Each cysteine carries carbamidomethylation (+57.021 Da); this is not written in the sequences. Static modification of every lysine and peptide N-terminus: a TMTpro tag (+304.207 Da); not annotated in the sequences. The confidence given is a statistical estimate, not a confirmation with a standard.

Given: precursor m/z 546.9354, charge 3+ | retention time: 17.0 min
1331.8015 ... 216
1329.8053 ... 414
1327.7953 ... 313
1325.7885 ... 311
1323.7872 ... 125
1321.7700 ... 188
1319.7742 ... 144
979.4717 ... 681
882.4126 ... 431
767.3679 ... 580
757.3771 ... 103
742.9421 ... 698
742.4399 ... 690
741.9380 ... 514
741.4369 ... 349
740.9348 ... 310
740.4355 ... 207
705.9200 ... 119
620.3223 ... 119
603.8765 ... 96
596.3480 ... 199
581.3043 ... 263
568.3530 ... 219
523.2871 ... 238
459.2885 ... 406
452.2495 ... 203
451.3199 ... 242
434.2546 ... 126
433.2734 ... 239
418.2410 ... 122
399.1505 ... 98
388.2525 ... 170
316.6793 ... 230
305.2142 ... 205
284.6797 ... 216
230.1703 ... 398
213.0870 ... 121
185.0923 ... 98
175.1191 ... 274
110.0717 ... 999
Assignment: M[+15.9949]AHPDGEYATAR (99%)
Chemical formula: C63[13C]7H108N18[15N]2O23S
Theoretical neutral mass: 1637.7792 Da
Intensity explained: 31%
Cleavages seen: 6 of 11
Observed mass: 1637.784 Da
Order not shown by the fragments: H3-D5, G6-E7, A9-A11
Assignments: [(110.0717, "imm(H)"), (175.1191, "y1"), (305.2142, "whole tag"), (399.1505, "PDGE internal"), (418.2410, "y4"), (452.2495, "b1"), (459.2885, "b2-CH4SO"), (523.2871, "b2"), (581.3043, "y5"), (596.3480, "b3-CH4SO"), (767.3679, "y7")]

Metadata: Sample from Arabidopsis thaliana. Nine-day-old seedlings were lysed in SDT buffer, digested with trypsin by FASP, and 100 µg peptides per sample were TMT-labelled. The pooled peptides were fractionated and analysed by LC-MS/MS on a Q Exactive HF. Sample conditions: material: seedlings; medium: MS solid medium. The protease here was trypsin. The measurements used Q Exactive HF as the mass spectrometer and HCD for fragmentation.